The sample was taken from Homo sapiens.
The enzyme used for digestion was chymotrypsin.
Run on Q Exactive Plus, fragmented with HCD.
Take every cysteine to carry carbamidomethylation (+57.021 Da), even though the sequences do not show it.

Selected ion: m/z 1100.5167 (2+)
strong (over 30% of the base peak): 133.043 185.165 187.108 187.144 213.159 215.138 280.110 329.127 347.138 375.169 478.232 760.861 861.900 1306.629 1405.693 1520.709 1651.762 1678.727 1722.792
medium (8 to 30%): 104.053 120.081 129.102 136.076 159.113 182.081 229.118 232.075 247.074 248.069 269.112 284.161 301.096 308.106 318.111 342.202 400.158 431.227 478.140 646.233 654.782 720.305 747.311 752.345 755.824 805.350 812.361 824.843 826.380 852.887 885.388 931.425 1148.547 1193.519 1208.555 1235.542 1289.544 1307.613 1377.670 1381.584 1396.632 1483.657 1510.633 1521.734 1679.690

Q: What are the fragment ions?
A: 104.053 is immonium M | 133.043 is immonium C(cam) | 159.113 is int SV-28 | 185.165 is a2 | 187.108 is int SV | 213.159 is b2 | 229.118 is int VE | 232.075 is int AC | 247.074 is int DM | 248.069 is int CS | 318.111 is int DMA | 329.127 is int CSV-18 | 342.202 is b3 | 347.138 is int CSV | 478.140 is int DMAC | 478.232 is y4 | 752.345 is b15-17(2+) | 760.861 is b15(2+) | 826.380 is b16(2+) | 852.887 is b17-18(2+) | 861.900 is b17(2+) | 1148.547 is b11 | 1208.555 is y11 | 1306.629 is b13 | 1396.632 is y13 | 1405.693 is b14 | 1520.709 is b15 | 1651.762 is b16 | 1722.792 is b17

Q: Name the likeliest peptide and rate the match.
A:
- IVESNSSSSTRSAVDMACSVL 99%

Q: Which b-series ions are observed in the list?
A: b2, b3, b11, b13, b14, b15, b16 and b17.

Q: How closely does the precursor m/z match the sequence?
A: The calculated value is m/z 1100.5147, and the resulting error is +1.9 ppm.

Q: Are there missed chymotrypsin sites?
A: No missed sites.

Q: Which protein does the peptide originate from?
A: Glutamate--cysteine ligase regulatory subunit (GCLM, P48507), residues 97 to 117.